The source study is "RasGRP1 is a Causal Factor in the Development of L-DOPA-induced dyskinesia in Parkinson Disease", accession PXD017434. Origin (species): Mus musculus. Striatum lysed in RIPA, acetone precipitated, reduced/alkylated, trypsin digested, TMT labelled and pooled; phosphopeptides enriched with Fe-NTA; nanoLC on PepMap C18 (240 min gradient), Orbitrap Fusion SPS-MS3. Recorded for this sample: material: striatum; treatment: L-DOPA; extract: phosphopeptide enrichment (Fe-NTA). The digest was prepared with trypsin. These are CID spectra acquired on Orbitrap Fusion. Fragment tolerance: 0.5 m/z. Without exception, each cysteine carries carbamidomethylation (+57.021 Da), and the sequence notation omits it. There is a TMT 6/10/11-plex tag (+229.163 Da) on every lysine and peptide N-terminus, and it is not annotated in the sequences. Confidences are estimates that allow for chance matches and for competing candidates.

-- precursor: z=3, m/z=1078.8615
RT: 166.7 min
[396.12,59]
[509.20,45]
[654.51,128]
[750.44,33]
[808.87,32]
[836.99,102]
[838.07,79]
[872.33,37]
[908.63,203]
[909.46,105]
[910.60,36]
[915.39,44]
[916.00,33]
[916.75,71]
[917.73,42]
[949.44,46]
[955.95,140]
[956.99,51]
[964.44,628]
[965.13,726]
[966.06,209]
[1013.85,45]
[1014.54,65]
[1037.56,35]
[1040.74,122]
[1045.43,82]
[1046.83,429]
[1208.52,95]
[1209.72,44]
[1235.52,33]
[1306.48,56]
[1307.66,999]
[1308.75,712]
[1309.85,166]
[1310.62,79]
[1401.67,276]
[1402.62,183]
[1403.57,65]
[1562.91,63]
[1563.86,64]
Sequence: TEATQGLDYVPSAGTIS[Phospho]PTSSLEEDK (low); or TEATQGLDYVPSAGTISPTS[Phospho]SLEEDK (very low)
Precursor neutral mass: 3233.563 Da
Assigned peaks (top candidate): 1307.66 [b10] | 1308.75 [b10 isotope] | 964.44 [y16²⁺] | 1401.67 [y10] | 908.63 [b16-H2O²⁺] | 1402.62 [y10 isotope] | 955.95 [y16-NH3²⁺ or y16-H2O²⁺] | 654.51 [b10²⁺] | 1040.74 [b18-H2O²⁺] | 836.99 [y13²⁺] | 1208.52 [b9] | 1045.43 [b8] | 1563.86 [b13 isotope] | 1562.91 [b13] | 949.44 [y6] | 1013.85 [y17²⁺] | 915.39 [y16-H3PO4²⁺] | 872.33 [y14²⁺]